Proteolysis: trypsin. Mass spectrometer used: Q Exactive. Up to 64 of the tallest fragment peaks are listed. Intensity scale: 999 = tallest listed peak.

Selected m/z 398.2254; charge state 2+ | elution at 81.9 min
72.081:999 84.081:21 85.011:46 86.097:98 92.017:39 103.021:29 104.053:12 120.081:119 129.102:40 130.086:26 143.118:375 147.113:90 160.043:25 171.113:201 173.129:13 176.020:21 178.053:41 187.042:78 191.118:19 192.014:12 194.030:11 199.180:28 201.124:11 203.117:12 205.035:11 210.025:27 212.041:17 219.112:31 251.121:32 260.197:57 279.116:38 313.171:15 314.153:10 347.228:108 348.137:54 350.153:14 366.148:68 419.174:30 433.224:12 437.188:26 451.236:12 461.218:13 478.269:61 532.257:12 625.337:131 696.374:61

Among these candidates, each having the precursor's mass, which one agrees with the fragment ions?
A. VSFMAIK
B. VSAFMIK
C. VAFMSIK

(C)
Ion types: b and y; matched: 3 for A, 3 for B and 8 for C.

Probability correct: 99%
Ions assigned:
y1: 147.11
y2: 260.20
y3: 347.23
y4: 478.27
y5: 625.34
y5^2: 313.17
y6: 696.37
b2: 171.11
y1-18: 129.10
y1-17: 130.09
a2: 143.12
SI-28 internal: 173.13
AF-28 internal: 191.12
SI internal: 201.12
AF internal: 219.11
FM-28 internal: 251.12
FM internal: 279.12
FMS-18 internal: 348.14
AFM internal: 350.15
FMS internal: 366.15
AFMS internal: 437.19
immonium V: 72.08
immonium K-17: 84.08
immonium L/I: 86.10
immonium M: 104.05
immonium F: 120.08